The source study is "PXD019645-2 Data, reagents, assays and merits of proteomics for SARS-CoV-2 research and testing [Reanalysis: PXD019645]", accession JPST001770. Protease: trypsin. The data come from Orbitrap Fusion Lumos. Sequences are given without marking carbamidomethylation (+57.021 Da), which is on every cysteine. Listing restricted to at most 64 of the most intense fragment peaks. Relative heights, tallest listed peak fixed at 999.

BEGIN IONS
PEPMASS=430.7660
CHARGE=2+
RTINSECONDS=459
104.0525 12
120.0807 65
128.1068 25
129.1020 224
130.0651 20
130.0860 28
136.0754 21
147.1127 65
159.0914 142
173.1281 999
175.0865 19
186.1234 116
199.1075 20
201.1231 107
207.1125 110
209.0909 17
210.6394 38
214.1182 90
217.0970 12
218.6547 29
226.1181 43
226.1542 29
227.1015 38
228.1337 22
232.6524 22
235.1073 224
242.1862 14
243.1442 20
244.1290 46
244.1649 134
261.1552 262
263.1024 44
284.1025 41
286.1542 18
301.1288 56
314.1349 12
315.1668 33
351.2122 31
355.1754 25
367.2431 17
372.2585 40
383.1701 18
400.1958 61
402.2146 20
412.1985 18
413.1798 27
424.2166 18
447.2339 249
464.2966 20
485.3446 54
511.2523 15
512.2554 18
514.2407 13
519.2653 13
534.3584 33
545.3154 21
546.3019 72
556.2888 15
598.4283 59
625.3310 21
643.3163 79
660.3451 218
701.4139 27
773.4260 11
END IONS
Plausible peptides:
  DFIIKPK 95%
Theoretical neutral mass: 859.5167 Da
Precursor mass error: +0.8 ppm
Neutral mass: 859.517 Da
Interpreted peaks:
Imm-F	120.0807
y1-H2O	129.1020
y1-NH3	130.0860
y1	147.1127
y2-H2O	226.1542
a2	235.1073
y2	244.1649
b2	263.1024
y3	372.2585
y4	485.3446
y5	598.4283
Probable second peptide in the scan: SLNVWNK/2 at m/z 430.73, with b2 201.1231, y2 261.1552, b3 315.1668, y3 447.2339, y4 546.3019, y5 660.3451, y6 773.4260